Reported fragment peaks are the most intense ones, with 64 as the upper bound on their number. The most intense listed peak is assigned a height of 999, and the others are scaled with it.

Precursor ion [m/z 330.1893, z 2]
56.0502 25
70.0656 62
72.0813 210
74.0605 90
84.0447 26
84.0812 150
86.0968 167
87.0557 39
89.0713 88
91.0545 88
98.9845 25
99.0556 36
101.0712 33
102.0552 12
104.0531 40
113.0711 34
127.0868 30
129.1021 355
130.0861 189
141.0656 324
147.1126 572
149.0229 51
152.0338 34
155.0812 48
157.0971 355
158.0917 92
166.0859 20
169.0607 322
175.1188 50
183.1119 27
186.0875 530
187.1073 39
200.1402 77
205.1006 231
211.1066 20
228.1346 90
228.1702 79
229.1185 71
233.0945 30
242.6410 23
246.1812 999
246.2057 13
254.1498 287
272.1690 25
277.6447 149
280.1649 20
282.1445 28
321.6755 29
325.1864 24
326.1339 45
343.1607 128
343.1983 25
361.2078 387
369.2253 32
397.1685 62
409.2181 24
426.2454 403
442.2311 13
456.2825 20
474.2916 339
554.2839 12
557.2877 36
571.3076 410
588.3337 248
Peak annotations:
| m/z | ion |
|---|---|
| 147.1126 | y1 +K |
| 246.1812 | y2 +V |
| 361.2078 | y3 +D |
| 474.2916 | y4 +L |
| 186.0875 | b3 +GAG |
| 129.1021 | y1-18 |
| 130.0861 | y1-17 |
| 228.1702 | y2-18 |
| 343.1983 | y3-18 |
| 456.2825 | y4-18 |
| 101.0712 | a2 |
| 158.0917 | a3 |
| 321.6755 | prec-17(2+) |
| 229.1185 | LD internal |
| 72.0813 | imm V |
| 84.0812 | imm K-17 |
| 86.0968 | imm L/I |
Proposed sequence: GAGLDVK, probability 85%
Modified residues: none
Chemical formula: C28H50N8O10
Precursor error: -1.4 ppm
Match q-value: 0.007
Protein match: Voltage-dependent L-type calcium channel subunit alpha-1S (CACNA1S, Q13698)
Location: 156-162
Protein's organism: Homo sapiens

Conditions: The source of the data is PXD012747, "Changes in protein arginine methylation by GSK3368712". Sample species: Homo sapiens. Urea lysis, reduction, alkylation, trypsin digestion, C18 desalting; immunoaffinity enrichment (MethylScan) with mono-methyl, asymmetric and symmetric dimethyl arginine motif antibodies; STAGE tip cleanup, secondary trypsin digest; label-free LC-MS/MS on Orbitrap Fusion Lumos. Protease: trypsin. Fragmentation was carried out by HCD.